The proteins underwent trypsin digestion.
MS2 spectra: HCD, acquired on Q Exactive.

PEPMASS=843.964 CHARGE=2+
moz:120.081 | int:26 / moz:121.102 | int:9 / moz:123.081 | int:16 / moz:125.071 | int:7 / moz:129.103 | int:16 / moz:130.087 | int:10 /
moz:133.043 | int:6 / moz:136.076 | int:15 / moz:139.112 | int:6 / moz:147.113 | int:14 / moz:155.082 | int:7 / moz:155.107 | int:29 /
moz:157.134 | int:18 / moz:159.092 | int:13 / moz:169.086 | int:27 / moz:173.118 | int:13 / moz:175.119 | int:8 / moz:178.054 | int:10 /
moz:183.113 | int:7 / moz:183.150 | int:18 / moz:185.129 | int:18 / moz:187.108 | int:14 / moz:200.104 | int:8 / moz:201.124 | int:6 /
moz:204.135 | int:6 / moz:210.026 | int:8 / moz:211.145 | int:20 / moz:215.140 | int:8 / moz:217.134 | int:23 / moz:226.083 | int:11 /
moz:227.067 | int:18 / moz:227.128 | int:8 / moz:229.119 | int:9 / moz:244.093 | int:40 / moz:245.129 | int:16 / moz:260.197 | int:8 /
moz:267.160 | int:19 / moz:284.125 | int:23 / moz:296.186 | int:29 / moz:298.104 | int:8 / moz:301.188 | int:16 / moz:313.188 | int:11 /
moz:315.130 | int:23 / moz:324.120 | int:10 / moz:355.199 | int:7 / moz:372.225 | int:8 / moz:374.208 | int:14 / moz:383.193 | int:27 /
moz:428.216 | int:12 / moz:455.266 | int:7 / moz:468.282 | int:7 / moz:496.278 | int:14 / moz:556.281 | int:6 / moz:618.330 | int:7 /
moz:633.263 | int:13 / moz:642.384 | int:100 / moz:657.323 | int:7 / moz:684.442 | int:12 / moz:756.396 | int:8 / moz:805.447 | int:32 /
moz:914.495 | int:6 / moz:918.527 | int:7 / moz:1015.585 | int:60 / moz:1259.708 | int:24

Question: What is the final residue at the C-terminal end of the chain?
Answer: K, that is, lysine.

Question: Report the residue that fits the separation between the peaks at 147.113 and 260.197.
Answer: The interval measures 113.084 and matches leucine or isoleucine (L/I), residue mass 113.084.

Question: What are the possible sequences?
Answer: {"LAQDPFPLYPGEVLK": "secure"}

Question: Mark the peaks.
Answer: 120.081 [Imm-F]; 129.103 [y1-H2O+]; 130.087 [y1-NH3+]; 136.076 [Imm-Y]; 147.113 [y1+]; 157.134 [a2+]; 185.129 [b2+]; 260.197 [y2+]; 284.125 [internal PGE]; 313.188 [b3+]; 315.130 [internal AQD]; 374.208 [internal PLY]; 383.193 [internal PGEV]; 428.216 [b4+]; 455.266 [internal PFPL]; 496.278 [internal PGEVL]; 618.330 [internal PFPLY]; 642.384 [y6+]; 657.323 [internal PLYPGE]; 805.447 [y7+]; 918.527 [y8+]; 1015.585 [y9+]; 1259.708 [y11+]

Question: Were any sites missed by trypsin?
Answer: There are none.

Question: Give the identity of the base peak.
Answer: The signal at m/z 642.384 is annotated y6+: the last 6 residues (PGEVLK), charge 1+.